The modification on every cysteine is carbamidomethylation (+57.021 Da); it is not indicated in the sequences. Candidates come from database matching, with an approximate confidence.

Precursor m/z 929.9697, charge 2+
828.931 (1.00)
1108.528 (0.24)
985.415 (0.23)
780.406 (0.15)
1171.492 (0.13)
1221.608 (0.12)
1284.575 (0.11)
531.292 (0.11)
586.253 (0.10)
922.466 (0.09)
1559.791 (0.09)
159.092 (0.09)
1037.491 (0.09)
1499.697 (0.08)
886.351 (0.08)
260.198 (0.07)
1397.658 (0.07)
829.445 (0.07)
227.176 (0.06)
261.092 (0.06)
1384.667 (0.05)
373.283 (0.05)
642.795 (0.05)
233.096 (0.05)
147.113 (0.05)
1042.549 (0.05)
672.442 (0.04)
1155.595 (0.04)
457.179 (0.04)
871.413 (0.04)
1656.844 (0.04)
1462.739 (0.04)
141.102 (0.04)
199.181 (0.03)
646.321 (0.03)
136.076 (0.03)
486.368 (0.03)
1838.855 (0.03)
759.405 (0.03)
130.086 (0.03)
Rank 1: TTPPCEECIVWLLLK 0.90
Modified residues: only the fixed ones
Chemical formula: C84H135N19O24S2
Calculated monoisotopic mass: 1857.9369 Da
Precursor mass error: -6.5 ppm
Backbone bonds with an ion: 8 of 14
Taxon: Mus musculus
Precursor neutral mass: 1857.925 Da
Labelled peaks: y1-NH3+ at 130.086, y1+ at 147.113, immonium W at 159.092, int LL-CO at 199.181, int LL at 227.176, y2+ at 260.198, y3+ at 373.283, y4+ at 486.368, y5+ at 672.442, y12++ at 780.406, y13++ at 828.931, y11+ at 1462.739, y12+ at 1559.791, y13+ at 1656.844

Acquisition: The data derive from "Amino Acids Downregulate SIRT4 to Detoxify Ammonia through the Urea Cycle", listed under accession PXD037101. The sample material stems from Mus musculus. Experimental condition: material: liver; extract: carbamyl-lysine peptide immunoenrichment. Enzymatic digestion was performed using trypsin. MS/MS on Orbitrap Fusion Lumos, fragmentation by HCD.